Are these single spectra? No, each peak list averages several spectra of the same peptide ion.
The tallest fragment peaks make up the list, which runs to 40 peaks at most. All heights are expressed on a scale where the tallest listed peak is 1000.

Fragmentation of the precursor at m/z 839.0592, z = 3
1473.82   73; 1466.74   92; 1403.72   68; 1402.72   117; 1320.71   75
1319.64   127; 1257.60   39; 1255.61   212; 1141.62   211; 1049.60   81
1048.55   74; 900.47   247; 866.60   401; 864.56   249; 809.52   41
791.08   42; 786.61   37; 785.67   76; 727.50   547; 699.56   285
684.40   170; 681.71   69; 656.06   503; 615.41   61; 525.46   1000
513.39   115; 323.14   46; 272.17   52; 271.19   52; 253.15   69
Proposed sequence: NRIETLHNAFNSAM(ox)ESTGYTSR (prob. 0.90)
Calculated monoisotopic mass: 2514.1557 Da
Cleavages seen: 10 of 21
Peak labels:
- y6, 684.40
- y8, 900.47
- y12, 1319.64
- y13, 1466.74
- b2, 271.19
- b4, 513.39
- b6, 727.50
- b7, 864.56
- b9, 1049.60
- b9 2+, 525.46
- b11 2+, 656.06
- b12 2+, 699.56
- b2-H2O, 253.15
- y12 iso1, 1320.71

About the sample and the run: Taxonomy: Zea mays. Note that fragmentation was by HCD. Fragments were measured at unit resolution, so match them within 0.5 m/z.